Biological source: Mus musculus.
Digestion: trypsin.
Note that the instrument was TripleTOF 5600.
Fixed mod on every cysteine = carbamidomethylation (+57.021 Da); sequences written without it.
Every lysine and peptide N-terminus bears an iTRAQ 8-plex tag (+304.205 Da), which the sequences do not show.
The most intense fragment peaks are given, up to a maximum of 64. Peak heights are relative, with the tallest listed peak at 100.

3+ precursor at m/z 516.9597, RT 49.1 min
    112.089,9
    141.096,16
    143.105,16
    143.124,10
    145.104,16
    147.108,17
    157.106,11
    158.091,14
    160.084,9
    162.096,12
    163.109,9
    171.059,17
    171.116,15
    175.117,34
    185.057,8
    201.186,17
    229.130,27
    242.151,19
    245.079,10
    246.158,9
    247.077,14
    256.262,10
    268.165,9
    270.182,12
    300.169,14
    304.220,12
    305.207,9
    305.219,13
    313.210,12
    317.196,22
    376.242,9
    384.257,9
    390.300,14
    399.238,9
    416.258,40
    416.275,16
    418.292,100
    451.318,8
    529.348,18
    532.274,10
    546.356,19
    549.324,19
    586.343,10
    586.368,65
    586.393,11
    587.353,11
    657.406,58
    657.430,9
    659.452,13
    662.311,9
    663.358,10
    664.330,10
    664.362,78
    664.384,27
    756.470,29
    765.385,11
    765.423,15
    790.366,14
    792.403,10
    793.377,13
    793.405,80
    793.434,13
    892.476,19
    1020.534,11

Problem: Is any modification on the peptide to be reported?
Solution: Negative.

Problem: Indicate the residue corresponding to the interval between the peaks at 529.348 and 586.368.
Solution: The spacing comes out at 57.020. That corresponds to glycine (G), residue mass 57.021.

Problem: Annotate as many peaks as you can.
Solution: 158.091 (y1-NH3+), 175.117 (y1+), 229.130 (y2-NH3+), 242.151 (int(AGI)), 245.079 (int(DE)), 246.158 (y2+), 247.077 (int(MD)), 270.182 (int(GIV)), 300.169 (y3-NH3+), 317.196 (y3+), 390.300 (a1+), 399.238 (y4-NH3+), 416.258 (y4+), 418.292 (b1+), 529.348 (y5+), 586.368 (y6+), 657.406 (y7+), 664.362 (b3+), 756.470 (y8+), 793.405 (b4+), 892.476 (b5+), 1020.534 (b7+)

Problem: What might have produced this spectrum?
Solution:
  LMDEVAGIVAAR, 99%

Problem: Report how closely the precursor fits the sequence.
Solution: The calculated value is m/z 516.9622, and the resulting error is -4.9 ppm.

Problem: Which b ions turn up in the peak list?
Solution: b1, b3, b4, b5 and b7.